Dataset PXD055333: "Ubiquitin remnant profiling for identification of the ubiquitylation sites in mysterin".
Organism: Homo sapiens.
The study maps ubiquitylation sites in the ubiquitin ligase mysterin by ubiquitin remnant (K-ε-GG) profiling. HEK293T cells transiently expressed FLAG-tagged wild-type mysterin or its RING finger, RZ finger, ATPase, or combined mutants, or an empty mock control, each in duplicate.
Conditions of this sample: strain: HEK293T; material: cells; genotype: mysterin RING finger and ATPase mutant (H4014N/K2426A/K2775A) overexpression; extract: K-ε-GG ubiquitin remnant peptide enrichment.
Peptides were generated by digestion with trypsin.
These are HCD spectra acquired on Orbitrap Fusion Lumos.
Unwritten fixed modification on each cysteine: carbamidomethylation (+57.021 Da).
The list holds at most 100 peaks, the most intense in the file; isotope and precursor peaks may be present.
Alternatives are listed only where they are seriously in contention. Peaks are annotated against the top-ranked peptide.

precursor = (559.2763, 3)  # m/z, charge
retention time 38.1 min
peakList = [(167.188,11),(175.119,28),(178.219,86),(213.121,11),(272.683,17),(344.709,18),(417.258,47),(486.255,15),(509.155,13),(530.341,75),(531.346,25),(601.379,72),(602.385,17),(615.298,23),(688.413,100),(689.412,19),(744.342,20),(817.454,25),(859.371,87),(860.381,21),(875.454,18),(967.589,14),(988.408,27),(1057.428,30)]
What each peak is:
mz,ion
175.119,y1 +R
417.258,y2 +K(gg)
530.341,y3 +L
601.379,y4 +A
688.413,y5 +S
344.709,y5 2+
817.454,y6 +E
486.255,b4
615.298,b5 +E
744.342,b6 +E
859.371,b7 +D
988.408,b8 +E
1057.428,b9-H2O
531.346,y3 M+1
602.385,y4 M+1
689.412,y5 M+1
860.381,b7 M+1
Peptide call: KVEEEEDESALK(gg)R - 99%
Elemental formula: C68H114N20O29; Theoretical neutral mass: 1674.8061 Da; Bonds covered: 9 of 12; Taxon: Homo sapiens; Measured neutral mass: 1674.807 Da